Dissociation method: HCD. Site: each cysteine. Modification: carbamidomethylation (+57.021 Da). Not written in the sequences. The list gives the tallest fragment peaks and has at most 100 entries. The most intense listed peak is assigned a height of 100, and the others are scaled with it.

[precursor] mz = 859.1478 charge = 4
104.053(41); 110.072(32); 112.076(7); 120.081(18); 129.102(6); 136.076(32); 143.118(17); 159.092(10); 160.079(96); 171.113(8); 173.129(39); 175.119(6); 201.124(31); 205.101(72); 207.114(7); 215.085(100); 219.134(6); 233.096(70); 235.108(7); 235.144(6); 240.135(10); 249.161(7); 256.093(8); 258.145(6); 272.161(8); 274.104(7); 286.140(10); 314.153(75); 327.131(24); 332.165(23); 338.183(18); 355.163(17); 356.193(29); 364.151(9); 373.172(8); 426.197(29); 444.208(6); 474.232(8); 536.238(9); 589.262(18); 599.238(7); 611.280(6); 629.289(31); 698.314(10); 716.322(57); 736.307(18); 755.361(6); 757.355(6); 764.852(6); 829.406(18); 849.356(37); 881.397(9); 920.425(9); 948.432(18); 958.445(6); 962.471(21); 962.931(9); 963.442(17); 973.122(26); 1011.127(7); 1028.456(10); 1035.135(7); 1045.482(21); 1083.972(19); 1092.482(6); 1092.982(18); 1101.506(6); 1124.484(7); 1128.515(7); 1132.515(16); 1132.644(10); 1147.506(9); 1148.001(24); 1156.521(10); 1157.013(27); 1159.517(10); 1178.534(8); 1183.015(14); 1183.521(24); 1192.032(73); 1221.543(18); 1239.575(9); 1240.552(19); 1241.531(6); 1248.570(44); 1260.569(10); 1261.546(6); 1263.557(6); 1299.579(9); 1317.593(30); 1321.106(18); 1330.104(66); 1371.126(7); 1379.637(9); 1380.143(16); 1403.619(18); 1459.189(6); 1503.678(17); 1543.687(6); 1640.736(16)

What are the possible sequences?
MTVADGTVYIAQQMHFHWGGASSEISGSEHTV, probability 0.99

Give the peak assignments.
y2 = 219.134, y3 = 356.193, y6 = 629.289, y7 = 716.322, y8 = 829.406, y9 = 958.445, y10 = 1045.482, y11 = 1132.515, y13 = 1260.569, y14 = 1317.593, y15 = 1503.678, y16 = 1640.736, y18^2 = 962.931, y19^2 = 1028.456, y20^2 = 1092.482, y21^2 = 1156.521, y22^2 = 1192.032, y23^2 = 1248.570, y24^2 = 1330.104, y25^2 = 1379.637, y28^3 = 1011.127, y31^3 = 1101.506, b2 = 233.096, b3 = 332.165, y2-H2O = 201.124, y3-H2O = 338.183, y6-H2O = 611.280, y7-H2O = 698.314, y14-H2O = 1299.579, y20-NH3^2 = 1083.972, y21-H2O^2 = 1147.506, y21-NH3^2 = 1148.001, y22-H2O^2 = 1183.015, y22-NH3^2 = 1183.521, y23-H2O^2 = 1239.575, y24-H2O^2 = 1321.106, y25-NH3^2 = 1371.126, b2-H2O = 215.085, b3-H2O = 314.153, b8-H2O = 757.355, b9-H2O = 920.425, a2 = 205.101, internal-VA-CO = 143.118, internal-VA = 171.113, internal-GTV-H2O = 240.135, internal-DGT-H2O = 256.093, internal-GTV = 258.145, internal-TVA = 272.161, internal-DGT = 274.104, internal-VAD = 286.140, internal-DGTV = 373.172, imm M = 104.053, imm H = 110.072, imm F = 120.081, imm Y = 136.076, imm W = 159.092, y21^2 isotope = 1157.013, y25^2 isotope = 1380.143